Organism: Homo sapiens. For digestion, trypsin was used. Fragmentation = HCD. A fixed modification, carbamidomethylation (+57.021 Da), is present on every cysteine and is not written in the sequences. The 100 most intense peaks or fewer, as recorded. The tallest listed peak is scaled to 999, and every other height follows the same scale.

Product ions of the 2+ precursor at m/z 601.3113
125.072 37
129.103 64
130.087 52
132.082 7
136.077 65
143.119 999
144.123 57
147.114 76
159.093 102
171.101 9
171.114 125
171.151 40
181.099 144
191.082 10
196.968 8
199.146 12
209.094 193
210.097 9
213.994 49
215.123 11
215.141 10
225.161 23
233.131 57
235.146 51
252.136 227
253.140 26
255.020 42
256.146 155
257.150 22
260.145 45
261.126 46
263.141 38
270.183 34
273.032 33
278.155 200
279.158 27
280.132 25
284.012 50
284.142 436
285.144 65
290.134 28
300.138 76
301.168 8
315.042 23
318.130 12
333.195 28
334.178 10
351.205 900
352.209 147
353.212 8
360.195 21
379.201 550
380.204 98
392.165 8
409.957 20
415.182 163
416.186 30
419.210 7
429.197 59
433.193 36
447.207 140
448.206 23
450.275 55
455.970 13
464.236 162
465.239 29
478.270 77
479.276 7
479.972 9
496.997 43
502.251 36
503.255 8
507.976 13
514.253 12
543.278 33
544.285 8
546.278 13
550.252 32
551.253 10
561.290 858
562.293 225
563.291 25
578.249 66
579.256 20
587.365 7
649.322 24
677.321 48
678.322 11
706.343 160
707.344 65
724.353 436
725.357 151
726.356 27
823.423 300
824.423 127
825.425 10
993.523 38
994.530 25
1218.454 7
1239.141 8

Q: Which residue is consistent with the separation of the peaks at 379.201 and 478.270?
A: Taking the difference yields 99.069, in agreement with valine (V), residue mass 99.068.

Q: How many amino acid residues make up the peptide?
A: Residues: 10.

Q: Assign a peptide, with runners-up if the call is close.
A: (pyro)-QPAVVYPWMK, probability 99%

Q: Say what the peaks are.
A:
147.114: y1+
278.155: y2+
464.236: y3+
561.290: y4+
724.353: y5+
823.423: y6+
993.523: y8+
209.094: b2+
280.132: b3+
379.201: b4+
478.270: b5+
129.103: y1-H2O+
130.087: y1-NH3+
260.145: y2-H2O+
261.126: y2-NH3+
447.207: y3-NH3+
543.278: y4-H2O+
191.082: b2-H2O+
181.099: a2+
252.136: a3+
351.205: a4+
450.275: a5+
143.119: internal AV-CO
171.114: internal AV
171.151: internal VV-CO
199.146: internal VV
235.146: internal VY-CO
256.146: internal PW-CO
263.141: internal VY
270.183: internal AVV
284.142: internal PW
290.134: internal WM-CO
318.130: internal WM
360.195: internal VYP
415.182: internal PWM
546.278: internal VYPW
578.249: internal YPWM
136.077: imm Y
159.093: imm W
144.123: internal AV-CO 13C
210.097: b2+ 13C
253.140: a3+ 13C
257.150: internal PW-CO 13C
279.158: y2+ 13C
285.144: internal PW 13C
352.209: a4+ 13C
353.212: a4+ 13C2
380.204: b4+ 13C
416.186: internal PWM 13C
448.206: y3-NH3+ 13C
465.239: y3+ 13C
479.276: b5+ 13C
544.285: y4-H2O+ 13C
562.293: y4+ 13C
563.291: y4+ 13C2
579.256: internal YPWM 13C
725.357: y5+ 13C
726.356: y5+ 13C2
824.423: y6+ 13C
825.425: y6+ 13C2
994.530: y8+ 13C

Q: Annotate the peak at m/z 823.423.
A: It is y6+ at m/z 823.423: the last 6 residues (VYPWMK), charge 1+.

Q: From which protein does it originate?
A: Homeobox protein Hox-D4 (HOXD4, P09016), residues 129 to 138.

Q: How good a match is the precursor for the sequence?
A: The mass error is +6.6 ppm, as the calculated m/z is 601.3074.